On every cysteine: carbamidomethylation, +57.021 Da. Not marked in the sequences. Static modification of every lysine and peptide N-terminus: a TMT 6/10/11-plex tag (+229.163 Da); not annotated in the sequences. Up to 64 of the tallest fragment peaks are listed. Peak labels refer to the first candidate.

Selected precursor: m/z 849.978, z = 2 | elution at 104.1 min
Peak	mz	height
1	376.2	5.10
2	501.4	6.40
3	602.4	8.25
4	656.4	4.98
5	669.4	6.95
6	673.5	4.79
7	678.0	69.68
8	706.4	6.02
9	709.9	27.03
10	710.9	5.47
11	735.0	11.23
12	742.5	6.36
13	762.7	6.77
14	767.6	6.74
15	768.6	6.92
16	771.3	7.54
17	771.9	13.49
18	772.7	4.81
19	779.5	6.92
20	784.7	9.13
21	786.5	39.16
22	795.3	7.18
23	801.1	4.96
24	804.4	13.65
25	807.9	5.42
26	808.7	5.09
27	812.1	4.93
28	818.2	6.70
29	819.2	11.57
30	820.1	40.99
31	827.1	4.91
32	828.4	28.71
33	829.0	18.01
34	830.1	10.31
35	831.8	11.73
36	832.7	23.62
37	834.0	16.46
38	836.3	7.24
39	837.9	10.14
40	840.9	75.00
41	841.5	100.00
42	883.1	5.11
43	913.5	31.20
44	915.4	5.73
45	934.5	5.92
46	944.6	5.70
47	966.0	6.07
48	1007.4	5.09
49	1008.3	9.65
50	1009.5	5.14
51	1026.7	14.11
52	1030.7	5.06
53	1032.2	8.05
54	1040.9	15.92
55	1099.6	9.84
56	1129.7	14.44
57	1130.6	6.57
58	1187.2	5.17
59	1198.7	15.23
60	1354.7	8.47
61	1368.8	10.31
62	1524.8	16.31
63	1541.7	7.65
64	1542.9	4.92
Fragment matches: y5 at 673.5; y6 at 786.5; y7 at 915.4; y9 at 1099.6; y10 at 1198.7; y11 at 1354.7; y11++ at 678.0; b2 at 501.4; b5 at 784.7; b6 at 913.5; b7 at 1026.7; b10++ at 706.4; b11 at 1524.8; y5-NH3 at 656.4; b5-NH3 at 767.6; p-H2O++ at 840.9
Sequences that fit:
#1 DRVLAELPQCLR (prob. 0.99)
Chemical formula: C70[13C]4H128N21[15N]O21S | Calculated monoisotopic mass: 1697.9450 Da | Matched intensity: 36% | Precursor neutral mass: 1697.941 Da

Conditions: The sample is from Homo sapiens. Digestion: trypsin. Instrument: Orbitrap Fusion Lumos, CID. Expect fragment mass errors of up to 0.5 m/z.